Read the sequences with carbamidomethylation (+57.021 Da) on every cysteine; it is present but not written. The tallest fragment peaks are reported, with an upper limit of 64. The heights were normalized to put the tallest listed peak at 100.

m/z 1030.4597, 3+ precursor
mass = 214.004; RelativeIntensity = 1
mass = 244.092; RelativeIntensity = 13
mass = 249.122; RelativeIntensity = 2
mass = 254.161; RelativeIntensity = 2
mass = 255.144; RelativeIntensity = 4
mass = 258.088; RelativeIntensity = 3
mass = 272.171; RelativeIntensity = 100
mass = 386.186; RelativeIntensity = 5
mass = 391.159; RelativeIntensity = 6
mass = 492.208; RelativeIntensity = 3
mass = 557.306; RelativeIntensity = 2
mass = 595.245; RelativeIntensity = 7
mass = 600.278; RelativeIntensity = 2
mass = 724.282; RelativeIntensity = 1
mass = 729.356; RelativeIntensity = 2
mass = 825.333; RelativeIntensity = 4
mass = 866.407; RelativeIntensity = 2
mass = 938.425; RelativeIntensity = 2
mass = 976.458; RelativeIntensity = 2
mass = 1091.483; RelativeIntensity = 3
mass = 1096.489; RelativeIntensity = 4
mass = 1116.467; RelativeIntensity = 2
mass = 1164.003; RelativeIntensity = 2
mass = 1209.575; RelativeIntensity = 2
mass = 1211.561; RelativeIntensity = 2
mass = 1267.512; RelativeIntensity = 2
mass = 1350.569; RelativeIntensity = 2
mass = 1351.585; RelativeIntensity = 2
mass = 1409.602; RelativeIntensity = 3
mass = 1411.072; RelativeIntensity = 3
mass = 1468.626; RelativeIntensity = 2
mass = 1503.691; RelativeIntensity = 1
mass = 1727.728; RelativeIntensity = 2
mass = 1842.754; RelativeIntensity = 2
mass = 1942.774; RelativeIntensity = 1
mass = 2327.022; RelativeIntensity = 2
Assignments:
272.171  y(2)
557.306  y(5)
729.356  y(7)
866.407  y(8)
1096.489  y(10)
1209.575  y(11)
244.092  b(2)
391.159  b(3)
492.208  b(4)
976.458  b(8)
1091.483  b(9)
1350.569  b(12)
1409.602  b(25)++
254.161  y(2)-H2O
255.144  y(2)-NH3
249.122  internal-FT
258.088  internal-PC
386.186  internal-PCK
600.278  internal-PCKVD
Proposed sequence: DQFTPCKVDGSDEQCLITEHGDLGDPR
How sure: probable, 90%
PTMs: only the fixed ones
Theoretical neutral mass: 3088.3502 Da
Precursor error: +2.3 ppm
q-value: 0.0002
Source protein: F-actin-capping protein subunit alpha (DPMN_121042, A0A9D4GM09)
Position in protein: 57-83
Protein's organism: Dreissena polymorpha
Observed mass: 3088.357 Da

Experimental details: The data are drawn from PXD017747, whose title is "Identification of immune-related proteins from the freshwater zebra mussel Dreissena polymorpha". Sample species: Dreissena polymorpha. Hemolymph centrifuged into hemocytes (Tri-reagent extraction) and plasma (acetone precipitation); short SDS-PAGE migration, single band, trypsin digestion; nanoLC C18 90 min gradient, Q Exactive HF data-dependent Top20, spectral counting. Proteolysis: trypsin. Note that the instrument was Q Exactive HF.